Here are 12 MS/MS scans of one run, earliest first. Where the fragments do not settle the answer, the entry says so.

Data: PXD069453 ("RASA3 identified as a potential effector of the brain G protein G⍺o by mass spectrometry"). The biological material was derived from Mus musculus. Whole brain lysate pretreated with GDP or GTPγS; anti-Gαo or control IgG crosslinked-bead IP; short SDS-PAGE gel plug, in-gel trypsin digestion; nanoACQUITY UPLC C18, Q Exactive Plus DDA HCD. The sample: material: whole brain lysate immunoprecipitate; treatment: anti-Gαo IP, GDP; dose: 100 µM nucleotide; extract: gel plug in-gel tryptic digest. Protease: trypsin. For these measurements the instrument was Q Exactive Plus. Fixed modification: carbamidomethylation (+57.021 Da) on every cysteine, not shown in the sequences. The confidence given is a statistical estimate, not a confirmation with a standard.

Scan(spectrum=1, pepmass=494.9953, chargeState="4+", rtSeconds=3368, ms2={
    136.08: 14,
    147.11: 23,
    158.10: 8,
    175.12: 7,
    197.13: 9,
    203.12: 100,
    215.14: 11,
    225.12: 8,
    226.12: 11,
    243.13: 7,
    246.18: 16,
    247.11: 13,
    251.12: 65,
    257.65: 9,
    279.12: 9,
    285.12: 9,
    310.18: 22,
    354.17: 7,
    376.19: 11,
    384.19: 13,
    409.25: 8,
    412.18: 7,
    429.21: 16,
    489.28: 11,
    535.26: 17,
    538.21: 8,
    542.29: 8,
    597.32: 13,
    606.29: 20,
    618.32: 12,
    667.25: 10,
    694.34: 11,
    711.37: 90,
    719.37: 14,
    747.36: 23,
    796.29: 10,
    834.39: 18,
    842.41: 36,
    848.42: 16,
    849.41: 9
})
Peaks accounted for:
y1	147.11
y2	246.18
y4	535.26
y5	606.29
y6	719.37
y7	848.42
b4	429.21
b5	542.29
b2-NH3	226.12
b3-H2O	354.17
b4-NH3	412.18
Hits: {"NKQ[+0.9840]GLETDNKELACEVK": "55%", "N[+0.9840]KQGLETDNKELACEVK": "40%"}
From protein: Myosin-10 (Myh10, Q61879)

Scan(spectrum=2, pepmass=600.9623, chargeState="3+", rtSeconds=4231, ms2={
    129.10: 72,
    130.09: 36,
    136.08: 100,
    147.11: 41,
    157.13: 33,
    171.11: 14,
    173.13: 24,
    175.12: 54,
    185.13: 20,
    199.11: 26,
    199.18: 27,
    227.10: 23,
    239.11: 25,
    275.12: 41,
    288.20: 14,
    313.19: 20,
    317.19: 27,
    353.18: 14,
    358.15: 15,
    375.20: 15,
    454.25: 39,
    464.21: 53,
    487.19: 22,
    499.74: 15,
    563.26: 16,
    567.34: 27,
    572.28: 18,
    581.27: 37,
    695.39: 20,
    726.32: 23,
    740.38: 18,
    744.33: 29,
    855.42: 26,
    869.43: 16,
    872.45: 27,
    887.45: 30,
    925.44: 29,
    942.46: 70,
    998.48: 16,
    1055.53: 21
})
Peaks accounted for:
y1	175.12
y3	317.19
y4	454.25
y5	567.34
y6	695.39
y7	855.42
y8	942.46
y9	1055.53
b2	239.11
b6	581.27
b7	744.33
b6-H2O	563.26
b7-H2O	726.32
Imm-Y	136.08
Hits: {"HTEAAAYLSCQLHAAR via the M+2 peak": "99%"}
Matched intensity: 43%
Bond coverage: 10 of 15
From protein: Coiled-coil domain containing 92B (Ccdc92b, Q5SUE3)

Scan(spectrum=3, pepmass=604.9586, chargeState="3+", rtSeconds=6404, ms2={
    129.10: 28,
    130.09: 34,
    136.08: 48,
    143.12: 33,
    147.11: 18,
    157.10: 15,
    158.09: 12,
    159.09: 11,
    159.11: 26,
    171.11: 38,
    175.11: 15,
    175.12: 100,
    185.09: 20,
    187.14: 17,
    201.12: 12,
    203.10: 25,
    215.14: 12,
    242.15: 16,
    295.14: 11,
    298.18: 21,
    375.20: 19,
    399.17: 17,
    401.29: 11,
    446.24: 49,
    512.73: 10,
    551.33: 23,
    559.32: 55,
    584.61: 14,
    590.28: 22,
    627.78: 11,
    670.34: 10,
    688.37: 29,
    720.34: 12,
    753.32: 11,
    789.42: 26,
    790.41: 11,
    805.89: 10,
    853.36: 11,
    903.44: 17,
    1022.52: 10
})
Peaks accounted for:
y1	175.12
y3	375.20
y4	446.24
y5	559.32
y6	688.37
y7	789.42
y8	903.44
y14²⁺	805.89
b2	203.10
y1-NH3	158.09
b2-H2O	185.09
b3-H2O	298.18
a2	175.11
int(TL-CO)	187.14
int(TL)	215.14
int(LQ)	242.15
Hits: {"TTLQVDTLNTELAAER, carrying a calcium ion in place of two protons (+37.947 Da) at an undetermined site": "90%"}
From protein: Myosin-10 (Myh10, Q61879)

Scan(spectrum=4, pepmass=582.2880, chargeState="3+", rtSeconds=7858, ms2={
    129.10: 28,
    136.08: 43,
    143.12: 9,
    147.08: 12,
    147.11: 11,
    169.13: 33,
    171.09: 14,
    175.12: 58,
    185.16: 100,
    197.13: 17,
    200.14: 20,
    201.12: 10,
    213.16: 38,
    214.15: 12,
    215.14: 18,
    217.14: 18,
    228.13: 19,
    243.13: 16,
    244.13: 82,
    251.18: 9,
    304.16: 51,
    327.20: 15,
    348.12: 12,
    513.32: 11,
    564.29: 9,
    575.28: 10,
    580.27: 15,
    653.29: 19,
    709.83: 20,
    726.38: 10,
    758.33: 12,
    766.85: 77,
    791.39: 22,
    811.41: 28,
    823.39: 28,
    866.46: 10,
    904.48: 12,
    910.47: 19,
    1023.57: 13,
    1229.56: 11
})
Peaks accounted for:
y1	175.12
y2	304.16
y4	580.27
y10²⁺	653.29
y11²⁺	709.83
y12²⁺	766.85
y13²⁺	823.39
b2	213.16
b3	327.20
y12-NH3²⁺	758.33
a2	185.16
int(PV-CO)	169.13
int(PV)	197.13
int(LN-CO)	200.14
int(LN)	228.13
Imm-Y	136.08
Hits: {"VLNLYTPVNEFEER plus a sodium ion in place of a proton (+21.982 Da), site not determined": "90%"}
From protein: Unconventional myosin-Va (Myo5a, Q99104)

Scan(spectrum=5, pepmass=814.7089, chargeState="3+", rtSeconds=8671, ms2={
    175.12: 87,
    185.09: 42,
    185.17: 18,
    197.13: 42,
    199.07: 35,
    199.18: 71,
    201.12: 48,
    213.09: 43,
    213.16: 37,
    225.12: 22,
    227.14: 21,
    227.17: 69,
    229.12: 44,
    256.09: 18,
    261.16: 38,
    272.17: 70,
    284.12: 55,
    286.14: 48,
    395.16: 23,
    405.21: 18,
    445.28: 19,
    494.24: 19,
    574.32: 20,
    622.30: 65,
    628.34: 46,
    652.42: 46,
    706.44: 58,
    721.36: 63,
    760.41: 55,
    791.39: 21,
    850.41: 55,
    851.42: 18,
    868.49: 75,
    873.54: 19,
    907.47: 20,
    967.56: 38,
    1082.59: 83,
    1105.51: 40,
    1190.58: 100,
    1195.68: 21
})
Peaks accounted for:
y3	261.16
y5	445.28
y6	574.32
y7	760.41
y8	907.47
y11	1190.58
b3	395.16
b4	494.24
b5	622.30
b6	721.36
b7	850.41
b10-H2O	1105.51
int(PDA)	284.12
Hits: {"[+42.0106]-SQHVQVEEGSEPDAFWEALGGK": "70%"}

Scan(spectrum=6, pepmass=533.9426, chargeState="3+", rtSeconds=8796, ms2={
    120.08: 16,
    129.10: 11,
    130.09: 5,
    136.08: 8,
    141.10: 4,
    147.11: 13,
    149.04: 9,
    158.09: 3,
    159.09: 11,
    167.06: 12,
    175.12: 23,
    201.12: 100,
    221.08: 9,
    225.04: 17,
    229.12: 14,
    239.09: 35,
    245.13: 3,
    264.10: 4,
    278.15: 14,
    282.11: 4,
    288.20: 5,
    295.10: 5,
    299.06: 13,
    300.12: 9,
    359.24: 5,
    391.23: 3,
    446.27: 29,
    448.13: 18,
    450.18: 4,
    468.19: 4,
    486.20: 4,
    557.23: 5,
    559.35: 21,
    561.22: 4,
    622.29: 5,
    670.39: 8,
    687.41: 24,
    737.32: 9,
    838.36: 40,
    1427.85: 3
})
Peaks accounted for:
y1	175.12
y2	288.20
y3	359.24
y4	446.27
y5	559.35
y6	687.41
b2	300.12
b3	486.20
b4	557.23
y1-NH3	158.09
y6-NH3	670.39
b2-H2O	282.11
b3-H2O	468.19
Imm-W	159.09
Hits: {"[+42.0106]-EQWANLEQLSAIR": "85%"}
Mass error: +0.4 ppm
Matched intensity: 29%
Bond coverage: 9 of 12
From protein: Spectrin beta chain, non-erythrocytic 1 (Sptbn1, Q62261)

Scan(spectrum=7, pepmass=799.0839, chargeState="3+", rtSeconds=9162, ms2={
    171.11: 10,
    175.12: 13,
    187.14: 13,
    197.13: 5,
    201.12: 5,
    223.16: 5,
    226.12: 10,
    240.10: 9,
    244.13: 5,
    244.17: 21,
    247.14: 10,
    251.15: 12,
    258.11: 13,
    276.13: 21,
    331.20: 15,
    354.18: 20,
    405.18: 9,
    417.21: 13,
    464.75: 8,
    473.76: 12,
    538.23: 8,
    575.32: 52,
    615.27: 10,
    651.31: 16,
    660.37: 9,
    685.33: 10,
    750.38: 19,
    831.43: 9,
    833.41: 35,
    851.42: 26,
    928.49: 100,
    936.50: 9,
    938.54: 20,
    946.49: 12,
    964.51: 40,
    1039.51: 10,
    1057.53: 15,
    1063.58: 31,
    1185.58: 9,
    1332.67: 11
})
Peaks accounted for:
y2	244.17
y3	331.20
y5	575.32
y8	831.43
y9	928.49
y9²⁺	464.75
y10	1057.53
y11	1185.58
b2	251.15
b5	538.23
b6	651.31
b7	750.38
b8	851.42
b9	964.51
b10	1063.58
y10-H2O	1039.51
b8-H2O	833.41
b8-H2O²⁺	417.21
b9-H2O	946.49
b9-H2O²⁺	473.76
a2	223.16
int(IG)	171.11
int(VT)	201.12
int(QP)	226.12
int(QE-H2O)	240.10
int(VF)	247.14
int(QE)	258.11
int(FQ)	276.13
int(PGAQ)	354.18
int(FQE)	405.18
Hits: {"HIGN[+0.9840]DIVTIVFQEPGAQPFSPK": "95%"}
Mass error: +3.3 ppm
Matched intensity: 84%
Bond coverage: 14 of 21
From protein: Signal-induced proliferation-associated 1-like protein 1 (Sipa1l1, Q8C0T5)

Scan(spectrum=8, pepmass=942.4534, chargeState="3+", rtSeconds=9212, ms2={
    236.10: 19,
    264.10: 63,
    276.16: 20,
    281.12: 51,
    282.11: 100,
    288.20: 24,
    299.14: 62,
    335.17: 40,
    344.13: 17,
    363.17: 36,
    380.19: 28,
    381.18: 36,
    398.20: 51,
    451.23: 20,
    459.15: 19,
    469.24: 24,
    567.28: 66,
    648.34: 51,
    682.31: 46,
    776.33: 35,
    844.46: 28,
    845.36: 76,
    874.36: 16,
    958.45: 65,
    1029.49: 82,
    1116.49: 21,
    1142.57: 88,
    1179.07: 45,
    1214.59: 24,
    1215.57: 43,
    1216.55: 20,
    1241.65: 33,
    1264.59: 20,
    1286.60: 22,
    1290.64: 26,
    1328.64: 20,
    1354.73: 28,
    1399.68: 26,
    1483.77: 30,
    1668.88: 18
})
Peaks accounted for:
y2	276.16
y4	567.28
y5	682.31
y6	845.36
y7	958.45
y8	1029.49
y9	1142.57
y10	1241.65
y11	1354.73
y12	1483.77
y14	1668.88
y20²⁺	1179.07
y21²⁺	1214.59
b2	299.14
b3	398.20
b4	469.24
b2-H2O	281.12
b2-NH3	282.11
b3-H2O	380.19
b3-NH3	381.18
b4-H2O	451.23
int(PMD)	344.13
int(PMDD)	459.15
Hits: {"[+42.0106]-QQVAPMDDETGKELVLALYDYQEK": "35%"}

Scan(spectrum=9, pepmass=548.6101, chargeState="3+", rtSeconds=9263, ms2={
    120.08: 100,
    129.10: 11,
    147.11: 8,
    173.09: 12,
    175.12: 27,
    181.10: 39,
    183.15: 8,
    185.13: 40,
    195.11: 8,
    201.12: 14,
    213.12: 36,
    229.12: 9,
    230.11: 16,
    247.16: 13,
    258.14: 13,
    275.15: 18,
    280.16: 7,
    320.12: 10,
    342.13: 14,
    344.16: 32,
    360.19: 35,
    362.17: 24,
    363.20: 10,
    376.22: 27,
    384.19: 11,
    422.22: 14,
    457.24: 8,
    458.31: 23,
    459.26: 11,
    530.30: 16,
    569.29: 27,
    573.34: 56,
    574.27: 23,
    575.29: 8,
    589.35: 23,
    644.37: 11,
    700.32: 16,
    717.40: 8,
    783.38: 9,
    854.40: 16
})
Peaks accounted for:
y1	175.12
y4	458.31
y5	589.35
y6	717.40
b3	344.16
b4	457.24
Hits: {"[+42.0106]-IMGIPEDEQMGLLR": "40%"}

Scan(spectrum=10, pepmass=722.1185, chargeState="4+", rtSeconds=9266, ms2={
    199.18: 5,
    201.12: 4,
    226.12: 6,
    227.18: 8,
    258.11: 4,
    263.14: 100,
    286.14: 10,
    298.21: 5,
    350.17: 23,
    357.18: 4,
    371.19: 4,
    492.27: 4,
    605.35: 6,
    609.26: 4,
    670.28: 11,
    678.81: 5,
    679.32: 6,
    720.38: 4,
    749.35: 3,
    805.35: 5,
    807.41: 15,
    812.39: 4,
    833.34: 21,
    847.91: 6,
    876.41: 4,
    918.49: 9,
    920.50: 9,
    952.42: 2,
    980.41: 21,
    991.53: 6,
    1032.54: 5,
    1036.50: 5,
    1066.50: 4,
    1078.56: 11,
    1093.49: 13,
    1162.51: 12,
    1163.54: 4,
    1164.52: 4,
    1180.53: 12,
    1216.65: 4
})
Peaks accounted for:
y4	492.27
y5	605.35
y6	720.38
y7	807.41
y8	920.50
y9	991.53
y10	1078.56
b3	286.14
b4	357.18
b14²⁺	678.81
b17²⁺	812.39
b18²⁺	847.91
y20-NH3²⁺	1036.50
int(PGA)	226.12
int(ADA)	258.11
int(ADAL)	371.19
b14²⁺+i	679.32
Hits: {"VADALANAAGHLDDLPGALSALSDLHAHK with a sodium ion in place of a proton (+21.982 Da); the site is not settled": "40%"}

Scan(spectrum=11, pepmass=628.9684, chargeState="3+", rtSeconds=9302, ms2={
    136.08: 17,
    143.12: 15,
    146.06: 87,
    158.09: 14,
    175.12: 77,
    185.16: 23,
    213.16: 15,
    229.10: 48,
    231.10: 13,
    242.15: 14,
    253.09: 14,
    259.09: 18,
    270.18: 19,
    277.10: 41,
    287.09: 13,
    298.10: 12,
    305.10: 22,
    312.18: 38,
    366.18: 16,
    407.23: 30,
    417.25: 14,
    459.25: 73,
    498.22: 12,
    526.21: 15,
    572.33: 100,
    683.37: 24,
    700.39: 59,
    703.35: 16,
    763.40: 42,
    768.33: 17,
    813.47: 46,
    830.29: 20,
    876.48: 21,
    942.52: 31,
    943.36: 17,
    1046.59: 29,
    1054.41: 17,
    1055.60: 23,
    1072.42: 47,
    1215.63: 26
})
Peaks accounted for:
y1	175.12
y2	312.18
y3	459.25
y4	572.33
y5	700.39
y6	813.47
y7	942.52
y8	1055.60
y9	1215.63
b2	305.10
b6	830.29
b8	1072.42
y1-NH3	158.09
y5-NH3	683.37
b2-H2O	287.09
b8-H2O	1054.41
a1	146.06
a2	277.10
int(LQ)	242.15
int(DH)	253.09
int(HC)	298.10
int(LDH)	366.18
int(LDHC)	526.21
Hits: {"[+26.0157]-M[+15.9949]MLDHCLELQLFHR": "45%", "[+26.0157]-MM[+15.9949]LDHCLELQLFHR": "40%"}
From protein: Spectrin alpha chain, non-erythrocytic 1 (Sptan1, P16546)

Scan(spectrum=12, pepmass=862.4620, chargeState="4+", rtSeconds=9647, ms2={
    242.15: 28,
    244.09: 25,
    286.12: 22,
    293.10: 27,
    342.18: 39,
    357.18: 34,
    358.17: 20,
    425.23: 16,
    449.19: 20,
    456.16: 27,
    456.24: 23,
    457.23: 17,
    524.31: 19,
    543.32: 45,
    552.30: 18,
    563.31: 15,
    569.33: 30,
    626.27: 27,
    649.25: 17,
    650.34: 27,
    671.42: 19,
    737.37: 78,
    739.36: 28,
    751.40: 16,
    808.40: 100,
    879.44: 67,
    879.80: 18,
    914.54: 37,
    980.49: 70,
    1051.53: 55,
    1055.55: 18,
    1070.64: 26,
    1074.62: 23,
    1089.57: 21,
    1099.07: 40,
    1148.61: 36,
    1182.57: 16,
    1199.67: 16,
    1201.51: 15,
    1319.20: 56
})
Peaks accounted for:
y5	543.32
y6	671.42
y9	914.54
y11	1070.64
y12	1199.67
y20²⁺	1055.55
y21²⁺	1099.07
y22²⁺	1148.61
y25²⁺	1319.20
y25³⁺	879.80
b4	456.24
b5	569.33
b5-NH3	552.30
int(PMI)	342.18
int(LEN)	357.18
Hits: {"VLENILQPMIVSGMLEHETIQ[+0.9840]GVSGVKPTGLR": "90%"}
Mass error: -3.6 ppm
Matched intensity: 36%
Bond coverage: 11 of 31
From protein: Unconventional myosin-Va (Myo5a, Q99104)